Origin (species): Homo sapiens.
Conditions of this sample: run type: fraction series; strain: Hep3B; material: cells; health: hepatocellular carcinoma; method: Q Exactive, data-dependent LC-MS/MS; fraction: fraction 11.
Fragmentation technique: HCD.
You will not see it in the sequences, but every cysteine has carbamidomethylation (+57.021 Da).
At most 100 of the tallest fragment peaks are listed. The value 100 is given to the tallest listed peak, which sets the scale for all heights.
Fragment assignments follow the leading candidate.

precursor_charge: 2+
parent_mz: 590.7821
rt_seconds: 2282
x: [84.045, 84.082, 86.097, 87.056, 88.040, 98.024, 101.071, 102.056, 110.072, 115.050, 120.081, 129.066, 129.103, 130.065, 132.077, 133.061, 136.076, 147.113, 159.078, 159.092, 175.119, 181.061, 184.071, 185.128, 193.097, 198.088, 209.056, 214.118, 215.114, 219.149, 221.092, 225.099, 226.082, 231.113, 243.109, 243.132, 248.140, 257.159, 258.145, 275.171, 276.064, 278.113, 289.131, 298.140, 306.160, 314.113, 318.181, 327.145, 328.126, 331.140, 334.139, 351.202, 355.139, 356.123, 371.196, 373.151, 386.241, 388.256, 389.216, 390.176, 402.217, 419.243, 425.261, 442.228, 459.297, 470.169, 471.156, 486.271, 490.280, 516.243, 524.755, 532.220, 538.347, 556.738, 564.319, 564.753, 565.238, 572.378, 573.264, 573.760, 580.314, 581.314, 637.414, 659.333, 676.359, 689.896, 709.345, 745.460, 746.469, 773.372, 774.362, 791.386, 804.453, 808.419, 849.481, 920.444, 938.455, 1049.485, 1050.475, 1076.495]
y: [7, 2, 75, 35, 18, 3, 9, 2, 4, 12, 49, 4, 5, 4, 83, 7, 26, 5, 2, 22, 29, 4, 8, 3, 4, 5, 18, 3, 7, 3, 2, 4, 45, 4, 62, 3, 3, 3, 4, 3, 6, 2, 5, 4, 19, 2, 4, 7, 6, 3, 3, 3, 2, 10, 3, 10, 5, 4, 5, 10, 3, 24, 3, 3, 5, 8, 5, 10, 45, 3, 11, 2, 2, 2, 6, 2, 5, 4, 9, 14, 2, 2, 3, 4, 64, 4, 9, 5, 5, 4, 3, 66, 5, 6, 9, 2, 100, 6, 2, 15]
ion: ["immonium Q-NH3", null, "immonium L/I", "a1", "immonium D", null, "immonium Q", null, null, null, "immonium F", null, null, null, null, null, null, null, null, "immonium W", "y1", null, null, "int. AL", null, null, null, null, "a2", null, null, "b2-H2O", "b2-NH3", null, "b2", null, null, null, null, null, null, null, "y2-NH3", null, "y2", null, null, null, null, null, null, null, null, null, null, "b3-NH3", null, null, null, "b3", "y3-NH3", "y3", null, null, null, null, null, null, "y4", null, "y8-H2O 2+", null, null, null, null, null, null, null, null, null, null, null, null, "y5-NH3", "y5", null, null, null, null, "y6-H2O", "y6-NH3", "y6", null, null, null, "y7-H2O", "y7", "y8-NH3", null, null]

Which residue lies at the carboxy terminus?
Arginine, symbol R.

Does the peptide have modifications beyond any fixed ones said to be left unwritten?
None to report.

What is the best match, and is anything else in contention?
NQFDWALMR
Match probability: 0.99